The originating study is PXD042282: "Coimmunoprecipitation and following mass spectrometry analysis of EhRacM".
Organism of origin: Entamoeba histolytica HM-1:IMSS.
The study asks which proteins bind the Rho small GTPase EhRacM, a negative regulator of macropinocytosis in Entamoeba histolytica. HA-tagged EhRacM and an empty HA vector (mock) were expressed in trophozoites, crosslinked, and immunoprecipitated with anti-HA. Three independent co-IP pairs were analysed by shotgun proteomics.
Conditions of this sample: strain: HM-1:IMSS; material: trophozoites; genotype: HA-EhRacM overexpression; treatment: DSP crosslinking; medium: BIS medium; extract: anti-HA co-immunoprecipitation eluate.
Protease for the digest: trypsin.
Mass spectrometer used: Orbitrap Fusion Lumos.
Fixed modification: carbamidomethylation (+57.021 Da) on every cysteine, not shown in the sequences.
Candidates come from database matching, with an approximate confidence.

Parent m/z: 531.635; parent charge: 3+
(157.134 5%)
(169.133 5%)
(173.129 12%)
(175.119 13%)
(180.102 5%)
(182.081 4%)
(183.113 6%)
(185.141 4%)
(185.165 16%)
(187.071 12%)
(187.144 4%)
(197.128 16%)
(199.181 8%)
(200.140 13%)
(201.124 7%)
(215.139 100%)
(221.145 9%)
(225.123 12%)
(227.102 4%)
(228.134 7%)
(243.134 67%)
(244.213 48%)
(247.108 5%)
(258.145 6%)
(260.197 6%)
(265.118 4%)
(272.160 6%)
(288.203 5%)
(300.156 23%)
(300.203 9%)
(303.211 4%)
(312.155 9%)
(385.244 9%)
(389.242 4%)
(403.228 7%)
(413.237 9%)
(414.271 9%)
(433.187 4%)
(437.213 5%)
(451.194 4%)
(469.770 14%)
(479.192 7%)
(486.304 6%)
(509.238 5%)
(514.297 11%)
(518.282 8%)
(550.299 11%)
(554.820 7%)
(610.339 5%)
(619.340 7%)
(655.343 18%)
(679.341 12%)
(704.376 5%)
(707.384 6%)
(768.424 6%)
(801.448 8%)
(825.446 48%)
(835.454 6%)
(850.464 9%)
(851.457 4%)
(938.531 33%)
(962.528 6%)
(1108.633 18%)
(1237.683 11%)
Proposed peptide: IEIEGIIGIHELEK (very strong, 99%)
Modified residues: none
Formula: C72H121N17O23
Calculated mass: 1591.8821 Da
Backbone bonds with an ion: 9 of 13
Protein match: Phosphoinositide phosphatase, putative (EHI_141860, C4LW32)
Measured neutral mass: 1591.883 Da
Residues the ladder does not order: I1-E2, G5-I6, L12-K14
Interpreted peaks:
| m/z | ion |
|---|---|
| 187.071 | int(EG) |
| 215.139 | a2 |
| 225.123 | b2-H2O |
| 243.134 | b2 |
| 258.145 | y2-H2O |
| 300.156 | int(IEG) |
| 389.242 | y3 |
| 413.237 | int(IEGI) |
| 437.213 | int(GIHE) |
| 469.770 | y8^2 |
| 509.238 | int(HELE) |
| 518.282 | y4 |
| 554.820 | y10^2 |
| 610.339 | y11-H2O^2 |
| 619.340 | y11^2 |
| 655.343 | y5 |
| 768.424 | y6 |
| 825.446 | y7 |
| 938.531 | y8 |
| 1108.633 | y10 |
| 1237.683 | y11 |